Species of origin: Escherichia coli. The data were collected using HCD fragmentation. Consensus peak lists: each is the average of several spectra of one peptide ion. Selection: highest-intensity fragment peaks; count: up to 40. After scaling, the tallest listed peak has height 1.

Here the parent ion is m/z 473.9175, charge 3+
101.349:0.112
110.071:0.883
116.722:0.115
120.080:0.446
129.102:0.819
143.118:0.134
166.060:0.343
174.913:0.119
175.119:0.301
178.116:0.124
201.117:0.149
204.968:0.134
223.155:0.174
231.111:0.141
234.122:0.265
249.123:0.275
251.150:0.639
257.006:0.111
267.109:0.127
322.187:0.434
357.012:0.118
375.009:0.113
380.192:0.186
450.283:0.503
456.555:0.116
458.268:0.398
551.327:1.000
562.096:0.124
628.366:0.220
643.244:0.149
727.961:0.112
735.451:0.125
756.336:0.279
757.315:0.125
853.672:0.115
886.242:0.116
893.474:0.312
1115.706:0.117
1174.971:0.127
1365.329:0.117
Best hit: LHEFGGDITKFR [near certain]
Calculated monoisotopic mass: 1418.7306 Da | Source protein: Serine/threonine kinase YeaG (yeaG, P0ACY3) | Protein positions: 184-195 | Protein's organism: Escherichia coli | Residues whose order the peaks leave open: L1-H2, G5-D7
Peaks accounted for:
imm. H	110.071
imm. F	120.080
y1+	175.119
a2+	223.155
b2+	251.150
HE internal	267.109
y2+	322.187
b3+	380.192
y3+	450.283
DITK internal	458.268
y4+	551.327
b7+	756.336
y8+	893.474